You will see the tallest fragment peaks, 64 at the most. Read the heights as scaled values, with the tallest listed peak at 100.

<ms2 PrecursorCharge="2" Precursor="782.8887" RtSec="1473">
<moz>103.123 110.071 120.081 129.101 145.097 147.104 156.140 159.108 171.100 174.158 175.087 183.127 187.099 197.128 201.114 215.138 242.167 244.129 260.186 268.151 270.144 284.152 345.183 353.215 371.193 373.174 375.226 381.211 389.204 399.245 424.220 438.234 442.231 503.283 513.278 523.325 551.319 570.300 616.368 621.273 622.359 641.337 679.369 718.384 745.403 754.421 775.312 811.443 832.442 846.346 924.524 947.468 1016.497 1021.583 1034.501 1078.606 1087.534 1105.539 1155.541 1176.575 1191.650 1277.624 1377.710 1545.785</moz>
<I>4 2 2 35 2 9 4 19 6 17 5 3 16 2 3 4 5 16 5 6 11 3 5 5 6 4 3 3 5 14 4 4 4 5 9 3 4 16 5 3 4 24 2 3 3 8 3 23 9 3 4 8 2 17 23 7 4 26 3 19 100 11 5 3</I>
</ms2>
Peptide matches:
- SSLTAASDSELQDIK (99%)
Modified residues: none
Elemental formula: C64H109N17O28
Mass error: +0.0 ppm
Cleavages seen: 10 of 14
Observed mass: 1563.763 Da
Annotation: [(129.101, "y1-H2O"), (1105.539, "y10"), (1034.501, "y9"), (1176.575, "y11"), (244.129, "TAA internal"), (1277.624, "y12"), (270.144, "b3-H2O"), (832.442, "y7"), (947.468, "y8"), (371.193, "b4-H2O"), (616.368, "y5"), (389.204, "b4"), (503.283, "y4"), (442.231, "b5-H2O"), (1087.534, "y10-H2O"), (375.226, "y3"), (745.403, "y6"), (1016.497, "y9-H2O")]

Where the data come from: The enzyme used for digestion was trypsin.